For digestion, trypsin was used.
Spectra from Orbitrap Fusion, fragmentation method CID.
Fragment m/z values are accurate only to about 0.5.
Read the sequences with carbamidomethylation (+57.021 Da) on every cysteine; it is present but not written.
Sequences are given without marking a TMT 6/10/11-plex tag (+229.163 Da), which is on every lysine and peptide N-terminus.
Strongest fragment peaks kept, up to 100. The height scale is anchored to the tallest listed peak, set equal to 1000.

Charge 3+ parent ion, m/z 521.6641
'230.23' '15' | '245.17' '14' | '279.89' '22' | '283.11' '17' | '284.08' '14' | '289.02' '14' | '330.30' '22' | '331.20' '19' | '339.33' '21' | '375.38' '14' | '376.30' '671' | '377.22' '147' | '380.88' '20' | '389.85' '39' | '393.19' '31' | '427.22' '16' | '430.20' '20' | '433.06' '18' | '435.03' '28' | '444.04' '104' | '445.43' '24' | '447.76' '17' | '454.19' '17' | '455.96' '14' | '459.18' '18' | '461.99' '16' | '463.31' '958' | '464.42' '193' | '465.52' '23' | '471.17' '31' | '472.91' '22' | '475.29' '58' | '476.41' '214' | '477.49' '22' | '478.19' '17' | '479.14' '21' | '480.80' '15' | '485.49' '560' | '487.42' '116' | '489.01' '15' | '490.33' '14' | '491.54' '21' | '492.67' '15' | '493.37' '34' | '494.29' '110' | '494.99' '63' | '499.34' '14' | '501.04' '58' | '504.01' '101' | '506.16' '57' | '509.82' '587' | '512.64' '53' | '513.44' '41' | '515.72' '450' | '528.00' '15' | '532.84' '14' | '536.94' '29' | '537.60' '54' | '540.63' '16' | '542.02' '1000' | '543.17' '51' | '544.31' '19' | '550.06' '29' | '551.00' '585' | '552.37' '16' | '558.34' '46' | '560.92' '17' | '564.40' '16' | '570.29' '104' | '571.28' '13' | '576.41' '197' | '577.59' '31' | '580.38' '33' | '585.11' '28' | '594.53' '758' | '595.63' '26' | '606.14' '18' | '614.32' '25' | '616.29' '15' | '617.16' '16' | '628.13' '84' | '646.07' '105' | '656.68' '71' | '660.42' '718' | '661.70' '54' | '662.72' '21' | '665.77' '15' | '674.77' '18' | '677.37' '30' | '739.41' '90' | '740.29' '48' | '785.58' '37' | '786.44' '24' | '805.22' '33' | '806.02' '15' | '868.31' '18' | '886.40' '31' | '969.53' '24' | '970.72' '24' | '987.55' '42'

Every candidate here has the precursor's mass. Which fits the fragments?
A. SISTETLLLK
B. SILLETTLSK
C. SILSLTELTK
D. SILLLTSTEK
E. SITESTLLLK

B: SILLETTLSK.

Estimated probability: 0.99
Assignments: 376.30 = y1; 463.31 = y2; 576.41 = y3; 677.37 = y4; 389.85 = y5^2+; 785.58 = b5; 444.04 = b6^2+; 987.55 = b7; 494.29 = b7^2+; 551.00 = b8^2+; 594.53 = b9^2+; 660.42 = y4-17; 485.49 = b7-18^2+; 542.02 = b8-18^2+; 515.72 = precursor-18^3+; 377.22 = y1 isotope; 464.42 = y2 isotope; 577.59 = y3 isotope; 786.44 = b5 isotope